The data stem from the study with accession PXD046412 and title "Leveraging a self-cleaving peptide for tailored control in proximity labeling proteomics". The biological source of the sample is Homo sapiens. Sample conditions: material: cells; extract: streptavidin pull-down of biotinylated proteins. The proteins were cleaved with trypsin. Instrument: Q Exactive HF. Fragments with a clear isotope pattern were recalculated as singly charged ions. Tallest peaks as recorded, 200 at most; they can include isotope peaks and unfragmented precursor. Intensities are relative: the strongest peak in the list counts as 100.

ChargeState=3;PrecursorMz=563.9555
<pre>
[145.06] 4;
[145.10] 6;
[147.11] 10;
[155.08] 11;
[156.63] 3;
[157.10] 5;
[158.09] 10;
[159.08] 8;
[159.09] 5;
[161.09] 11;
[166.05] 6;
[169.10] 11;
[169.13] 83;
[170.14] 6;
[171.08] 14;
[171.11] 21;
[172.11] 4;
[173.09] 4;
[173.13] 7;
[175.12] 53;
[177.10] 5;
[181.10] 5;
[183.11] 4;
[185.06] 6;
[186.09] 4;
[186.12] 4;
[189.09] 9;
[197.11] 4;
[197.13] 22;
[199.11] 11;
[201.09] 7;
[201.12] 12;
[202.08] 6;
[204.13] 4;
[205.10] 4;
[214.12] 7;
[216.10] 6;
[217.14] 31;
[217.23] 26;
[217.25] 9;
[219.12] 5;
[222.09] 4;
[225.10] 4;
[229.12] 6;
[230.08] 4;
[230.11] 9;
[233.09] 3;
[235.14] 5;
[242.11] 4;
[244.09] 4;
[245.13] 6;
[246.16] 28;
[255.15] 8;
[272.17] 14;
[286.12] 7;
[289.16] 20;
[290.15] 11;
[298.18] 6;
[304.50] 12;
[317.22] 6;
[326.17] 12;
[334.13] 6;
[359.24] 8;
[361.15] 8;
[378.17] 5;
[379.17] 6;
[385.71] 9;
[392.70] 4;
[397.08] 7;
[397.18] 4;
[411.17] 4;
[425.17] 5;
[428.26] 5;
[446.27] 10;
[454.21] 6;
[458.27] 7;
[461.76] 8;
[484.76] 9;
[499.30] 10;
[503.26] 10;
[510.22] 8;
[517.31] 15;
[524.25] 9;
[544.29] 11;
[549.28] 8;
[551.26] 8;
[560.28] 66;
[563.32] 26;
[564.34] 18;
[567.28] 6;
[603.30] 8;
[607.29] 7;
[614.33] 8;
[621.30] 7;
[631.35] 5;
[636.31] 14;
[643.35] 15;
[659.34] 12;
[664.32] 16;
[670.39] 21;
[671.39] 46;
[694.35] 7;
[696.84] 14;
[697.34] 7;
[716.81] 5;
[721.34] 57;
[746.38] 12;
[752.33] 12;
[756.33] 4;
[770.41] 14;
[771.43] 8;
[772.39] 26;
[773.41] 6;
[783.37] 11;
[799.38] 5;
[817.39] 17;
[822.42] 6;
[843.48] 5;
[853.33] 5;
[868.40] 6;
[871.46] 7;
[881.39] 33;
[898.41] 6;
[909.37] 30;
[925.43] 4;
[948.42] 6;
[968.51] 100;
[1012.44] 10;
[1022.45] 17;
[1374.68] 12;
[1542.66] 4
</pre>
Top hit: TPVEASHPVENASVPR
Estimated probability: 99%
Next best: none in contention
Elemental formula: C72H116N22O25 | Theoretical neutral mass: 1688.8482 Da | Mass error: -2.1 ppm | Bonds covered: 10 of 15 | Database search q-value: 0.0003 | Taxon: Homo sapiens | Precursor neutral mass: 1688.845 Da
Ions assigned: 175.12 is y1 | 272.17 is y2 | 186.12 is y3++ | 458.27 is y4 | 643.35 is y6 | 772.39 is y7 | 871.46 is y8 | 968.51 is y9 | 484.76 is y9++ | 696.84 is y13++ | 746.38 is y14++ | 199.11 is b2 | 298.18 is b3 | 158.09 is y1-NH3 | 255.15 is y2-NH3 | 544.29 is y10-H2O++ | 1374.68 is y13-H2O | 181.10 is b2-H2O | 567.28 is b6-H2O | 171.11 is a2 | 326.17 is int(PVE) | 621.30 is int(PVEASH)